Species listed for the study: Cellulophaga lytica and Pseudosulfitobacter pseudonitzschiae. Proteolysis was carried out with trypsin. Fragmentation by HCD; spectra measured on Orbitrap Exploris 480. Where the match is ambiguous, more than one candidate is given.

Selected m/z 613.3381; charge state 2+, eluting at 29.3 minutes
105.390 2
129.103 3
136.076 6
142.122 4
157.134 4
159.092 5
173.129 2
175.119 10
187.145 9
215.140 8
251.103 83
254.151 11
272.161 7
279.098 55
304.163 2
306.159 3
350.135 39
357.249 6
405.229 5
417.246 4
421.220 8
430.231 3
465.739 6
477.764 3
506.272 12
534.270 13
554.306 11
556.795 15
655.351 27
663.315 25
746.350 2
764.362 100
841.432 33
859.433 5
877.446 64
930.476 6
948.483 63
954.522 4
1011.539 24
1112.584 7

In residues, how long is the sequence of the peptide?
It contains 10 residues.

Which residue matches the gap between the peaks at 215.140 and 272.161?
Between the peaks lies a gap of 57.021, matching glycine (G), for which the residue mass is 57.021.

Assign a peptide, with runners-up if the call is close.
* LTGLWTHLER: secure, 99%

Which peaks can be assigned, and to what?
mz,ion
175.12,y1
304.16,y2
417.25,y3
554.31,y4
655.35,y5
841.43,y6
421.22,y6^2
954.52,y7
477.76,y7^2
1011.54,y8
506.27,y8^2
1112.58,y9
556.80,y9^2
215.14,b2
272.16,b3
254.15,b3-H2O
187.15,a2
159.09,immonium W
Further peaks fit a co-eluting peptide: DYALTEEVMR [z=2] - b2 279.10, y2 306.16, b3 350.14, y3 405.23, y4 534.27, y5 663.32, y6 764.36, y7 877.45, y8 948.48